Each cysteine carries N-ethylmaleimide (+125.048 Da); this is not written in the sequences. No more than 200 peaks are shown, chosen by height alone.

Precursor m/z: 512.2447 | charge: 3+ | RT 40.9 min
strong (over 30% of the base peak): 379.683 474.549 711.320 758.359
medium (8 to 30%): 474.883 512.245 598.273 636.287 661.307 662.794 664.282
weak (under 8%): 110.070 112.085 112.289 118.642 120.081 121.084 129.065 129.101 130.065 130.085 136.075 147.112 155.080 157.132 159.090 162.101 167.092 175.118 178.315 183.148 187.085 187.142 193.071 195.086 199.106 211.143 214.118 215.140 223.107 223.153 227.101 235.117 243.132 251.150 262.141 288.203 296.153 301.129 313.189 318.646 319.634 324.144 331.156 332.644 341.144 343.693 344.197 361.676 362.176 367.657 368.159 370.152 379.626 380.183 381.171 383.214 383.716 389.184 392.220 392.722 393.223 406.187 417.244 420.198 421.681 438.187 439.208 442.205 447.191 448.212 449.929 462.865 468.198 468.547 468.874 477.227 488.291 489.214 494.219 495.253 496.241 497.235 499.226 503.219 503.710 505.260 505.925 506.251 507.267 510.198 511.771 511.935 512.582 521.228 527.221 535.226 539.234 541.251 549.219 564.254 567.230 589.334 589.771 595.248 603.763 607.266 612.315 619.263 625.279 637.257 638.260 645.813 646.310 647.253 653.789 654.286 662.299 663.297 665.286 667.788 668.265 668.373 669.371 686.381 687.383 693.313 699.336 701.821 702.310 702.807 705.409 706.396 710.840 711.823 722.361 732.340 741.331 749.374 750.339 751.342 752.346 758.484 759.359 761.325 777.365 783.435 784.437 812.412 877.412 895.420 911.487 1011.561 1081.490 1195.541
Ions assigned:
* 175.118 = y1 +R
* 420.198 = y3 +MN
* 564.254 = y5 +SG
* 661.307 = y6 +P
* 331.156 = y6++
* 758.359 = y7 +P
* 379.683 = y7++
* 895.420 = y8 +H
* 448.212 = y8++
* 1081.490 = y9 +W
* 541.251 = y9++
* 1195.541 = y10 +N
* 598.273 = y10++
* 662.794 = y11++ +E
* 711.320 = y12++ +P
* 474.549 = y12+++
* 211.143 = b2 +IP
* 777.365 = b6
* 389.184 = b6++
* 741.331 = y7-NH3
* 877.412 = y8-H2O
* 439.208 = y8-H2O++
* 653.789 = y11-H2O++
* 702.310 = y12-H2O++
* 702.807 = y12-NH3++
* 183.148 = a2
* 749.374 = a6
* 512.245 = precursor+++
* 199.106 = int PE-CO
* 227.101 = int PE
* 235.117 = int HP
* 301.129 = int NW
* 324.144 = int WH
* 341.144 = int PEN
* 438.187 = int NWH
* 527.221 = int PENW
* 567.230 = int ENWH
* 664.282 = int PENWH
* 110.070 = immonium H
* 112.085 = immonium R-NH3
* 159.090 = immonium W
* 380.183 = y7++ isotope
* 474.883 = y12+++ isotope
* 512.582 = precursor+++ isotope
* 654.286 = y11-H2O++ isotope
* 663.297 = y11++ isotope
* 665.286 = int PENWH isotope
* 711.823 = y12++ isotope
* 759.359 = y7 isotope
Candidate sequences:
1. IPENWHPPSGMNR - 99%
Elemental formula: C67H99N21O19S | Monoisotopic mass: 1533.7147 Da | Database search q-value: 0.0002 | Order not fixed by the main ion series: S9-G10, M11-N12

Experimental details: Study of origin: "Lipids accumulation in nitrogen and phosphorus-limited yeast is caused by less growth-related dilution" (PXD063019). The study covers Yarrowia lipolytica and Rhodotorula toruloides. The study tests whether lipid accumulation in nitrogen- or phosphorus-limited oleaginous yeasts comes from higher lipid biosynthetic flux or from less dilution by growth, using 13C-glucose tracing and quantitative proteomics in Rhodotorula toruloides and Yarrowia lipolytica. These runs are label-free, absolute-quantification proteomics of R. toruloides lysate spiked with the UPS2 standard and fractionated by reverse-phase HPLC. Recorded for this sample: strain: IFO0880; material: cells; method: label-free data-dependent acquisition, Orbitrap Fusion Lumos. The protease here was trypsin. Frag. method: HCD.